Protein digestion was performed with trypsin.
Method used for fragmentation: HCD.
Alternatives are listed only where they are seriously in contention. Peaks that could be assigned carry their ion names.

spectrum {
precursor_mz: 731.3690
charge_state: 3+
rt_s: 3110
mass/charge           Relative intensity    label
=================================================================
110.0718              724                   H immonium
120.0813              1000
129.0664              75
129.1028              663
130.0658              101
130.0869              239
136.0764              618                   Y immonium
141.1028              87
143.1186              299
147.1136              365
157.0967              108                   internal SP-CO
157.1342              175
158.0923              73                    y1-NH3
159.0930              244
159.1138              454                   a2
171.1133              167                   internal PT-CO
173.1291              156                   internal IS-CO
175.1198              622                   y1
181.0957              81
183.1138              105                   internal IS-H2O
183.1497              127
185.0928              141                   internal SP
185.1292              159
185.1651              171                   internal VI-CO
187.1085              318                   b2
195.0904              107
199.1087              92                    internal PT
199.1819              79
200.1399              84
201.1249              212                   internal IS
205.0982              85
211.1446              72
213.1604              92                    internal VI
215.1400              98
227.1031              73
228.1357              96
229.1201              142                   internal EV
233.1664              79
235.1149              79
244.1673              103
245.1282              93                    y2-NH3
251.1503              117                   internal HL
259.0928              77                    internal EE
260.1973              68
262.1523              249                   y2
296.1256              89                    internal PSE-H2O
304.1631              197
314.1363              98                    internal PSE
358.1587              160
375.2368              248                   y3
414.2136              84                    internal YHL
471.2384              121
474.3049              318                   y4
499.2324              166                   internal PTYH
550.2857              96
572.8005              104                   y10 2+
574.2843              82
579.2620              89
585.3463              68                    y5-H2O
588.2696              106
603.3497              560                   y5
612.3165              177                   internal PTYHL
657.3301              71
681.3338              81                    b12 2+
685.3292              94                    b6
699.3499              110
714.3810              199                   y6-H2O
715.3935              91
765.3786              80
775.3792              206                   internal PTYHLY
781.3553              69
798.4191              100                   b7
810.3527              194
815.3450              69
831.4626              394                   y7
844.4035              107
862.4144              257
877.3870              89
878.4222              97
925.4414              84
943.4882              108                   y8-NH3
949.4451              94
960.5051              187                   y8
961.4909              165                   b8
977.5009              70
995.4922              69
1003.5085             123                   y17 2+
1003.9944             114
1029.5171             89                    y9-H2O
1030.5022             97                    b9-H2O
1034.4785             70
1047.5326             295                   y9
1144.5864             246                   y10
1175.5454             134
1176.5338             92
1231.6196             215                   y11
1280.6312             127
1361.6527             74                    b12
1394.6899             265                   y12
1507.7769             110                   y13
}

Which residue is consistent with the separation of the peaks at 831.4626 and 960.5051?
Taking the difference yields 129.0425, in agreement with glutamate (E), residue mass 129.0426.

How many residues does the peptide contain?
It has 19 residues.

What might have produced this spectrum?
VSPTYHLYSPSEVEEVISR
Assignment confidence: near certain, 99%
Close rivals: none